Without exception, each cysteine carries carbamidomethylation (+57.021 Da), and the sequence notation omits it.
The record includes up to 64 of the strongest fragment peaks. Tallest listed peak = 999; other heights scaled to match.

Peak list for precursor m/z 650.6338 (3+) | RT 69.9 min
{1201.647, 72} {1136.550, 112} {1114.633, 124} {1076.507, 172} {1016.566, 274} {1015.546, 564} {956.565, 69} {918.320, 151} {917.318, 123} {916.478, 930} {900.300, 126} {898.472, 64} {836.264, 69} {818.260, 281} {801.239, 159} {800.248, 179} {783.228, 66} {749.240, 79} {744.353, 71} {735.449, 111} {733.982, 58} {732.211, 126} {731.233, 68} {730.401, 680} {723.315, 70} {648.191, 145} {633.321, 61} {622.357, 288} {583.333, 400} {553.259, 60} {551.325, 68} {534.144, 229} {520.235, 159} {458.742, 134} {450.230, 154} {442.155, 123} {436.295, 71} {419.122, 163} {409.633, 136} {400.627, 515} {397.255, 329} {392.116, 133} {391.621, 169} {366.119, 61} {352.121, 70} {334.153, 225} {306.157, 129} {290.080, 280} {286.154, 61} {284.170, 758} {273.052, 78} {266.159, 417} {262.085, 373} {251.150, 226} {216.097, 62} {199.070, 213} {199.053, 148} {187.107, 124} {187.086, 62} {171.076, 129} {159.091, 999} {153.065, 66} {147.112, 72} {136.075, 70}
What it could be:
#1 CEEDNTSVVWFWLHK (confidence 99%)
PTMs: only the fixed ones
Elemental formula: C89H124N22O26S
Precursor error: +0.9 ppm
From protein: Cytochrome c oxidase subunit 5B, mitochondrial (COX5B, P10606)
Organism: Homo sapiens
Observed mass: 1948.880 Da
Order not fixed by the main ion series: C1-E2
Identified fragments:
ion	m/z
y1	147.112
Imm-W	159.091
int(SV)	187.107
int(NT)	216.097
int(LH)	251.150
a2	262.085
y2-H2O	266.159
y2	284.170
int(VW)	286.154
b2	290.080
int(WF-CO)	306.157
int(WF)	334.153
y3	397.255
b3	419.122
y6-NH3^2	450.230
y6^2	458.742
int(WFW)	520.235
b4	534.144
y4	583.333
int(WFWL)	633.321
b5	648.191
y5	730.401
b6-H2O	731.233
b6-NH3	732.211
b6	749.240
b7-H2O	818.260
b7	836.264
y6	916.478
b8-H2O	917.318
b8-NH3	918.320
y7	1015.546
y9	1201.647

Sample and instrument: The sample analysed here came from Homo sapiens. Experimental condition: strain: HCA2-hTert; material: primary fibroblasts; genotype: wild type; treatment: heavy SILAC labeling (13C6 Arg, 13C6 Lys); time: 4 days of labeling; medium: SILAC MEM with 15% dialyzed FBS; setting: confluent quiescent culture; fraction: 6. The fragments were produced by HCD.